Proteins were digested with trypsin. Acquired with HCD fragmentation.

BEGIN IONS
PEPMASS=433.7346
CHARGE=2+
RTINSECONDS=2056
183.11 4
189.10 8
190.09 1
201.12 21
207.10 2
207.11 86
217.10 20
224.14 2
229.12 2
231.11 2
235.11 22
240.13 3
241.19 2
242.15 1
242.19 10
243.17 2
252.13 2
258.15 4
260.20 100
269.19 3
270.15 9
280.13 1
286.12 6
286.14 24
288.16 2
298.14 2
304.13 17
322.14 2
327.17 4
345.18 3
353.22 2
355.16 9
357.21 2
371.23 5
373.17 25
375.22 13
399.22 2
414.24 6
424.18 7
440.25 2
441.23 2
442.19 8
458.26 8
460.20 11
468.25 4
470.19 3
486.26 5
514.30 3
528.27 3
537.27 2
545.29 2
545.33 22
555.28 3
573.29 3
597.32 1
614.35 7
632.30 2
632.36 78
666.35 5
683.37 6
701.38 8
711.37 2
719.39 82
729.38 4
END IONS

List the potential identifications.
FSSIGDLK (0.99)

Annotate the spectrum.
y2+ at 260.20, a2+ at 207.11, y7+ at 719.39, y6+ at 632.36, SIGD internal at 373.17, IGD internal at 286.14, y5+ at 545.33, b2+ at 235.11, SI internal at 201.12, b2-H2O+ at 217.10, b3-H2O+ at 304.13, y3+ at 375.22, y2-H2O+ at 242.19, SSI-H2O internal at 270.15, y7-H2O+ at 701.38, y6-H2O+ at 614.35, y4-H2O+ at 414.24, SIG internal at 258.15, SI-H2O internal at 183.11, SSIG internal at 345.18, SIG-H2O internal at 240.13, y3-H2O+ at 357.21, y2-NH3+ at 243.17, IGDL internal at 399.22, SSI internal at 288.16, DL internal at 229.12, b3+ at 322.14

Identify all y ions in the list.
y2, y3, y5, y6 and y7.

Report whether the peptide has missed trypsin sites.
There are none.

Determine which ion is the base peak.
Identity of m/z 260.20: y2+ - the last 2 residues (LK), charge 1+.